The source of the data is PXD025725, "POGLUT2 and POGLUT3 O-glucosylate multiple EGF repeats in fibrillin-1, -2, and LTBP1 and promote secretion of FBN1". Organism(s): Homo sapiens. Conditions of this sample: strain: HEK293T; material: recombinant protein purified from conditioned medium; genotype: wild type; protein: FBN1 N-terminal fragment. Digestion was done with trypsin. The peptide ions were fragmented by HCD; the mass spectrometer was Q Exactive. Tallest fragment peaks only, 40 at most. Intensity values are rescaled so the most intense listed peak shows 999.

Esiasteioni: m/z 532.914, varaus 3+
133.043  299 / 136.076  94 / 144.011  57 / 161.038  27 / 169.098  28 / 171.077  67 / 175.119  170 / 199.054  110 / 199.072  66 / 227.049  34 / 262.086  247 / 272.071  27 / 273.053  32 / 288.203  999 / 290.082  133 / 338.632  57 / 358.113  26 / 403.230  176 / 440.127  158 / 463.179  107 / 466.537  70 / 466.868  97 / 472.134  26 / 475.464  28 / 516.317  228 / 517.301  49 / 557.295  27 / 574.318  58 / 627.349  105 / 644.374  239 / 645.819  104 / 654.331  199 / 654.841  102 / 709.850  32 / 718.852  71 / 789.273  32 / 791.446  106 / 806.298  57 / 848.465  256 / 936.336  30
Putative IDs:
1. C[Carbamidomethyl]EC[Carbamidomethyl]NK[Carbamidomethyl]GFQLDLR, 0.75
2. another sequence or form, 0.25
Neutral mass: 1595.720 Da
Peak assignments:
a1	133.043
y1	175.119
a2	262.086
b2-H2O	272.071
y2	288.203
b2	290.082
y3	403.230
y4	516.317
y9++	574.318
y5-NH3	627.349
y5	644.374
y10-NH3++	645.819
y10++	654.331
y11-H2O++	709.850
y11++	718.852
b6-NH3	789.273
y6	791.446
b6	806.298
y7	848.465
b7-NH3	936.336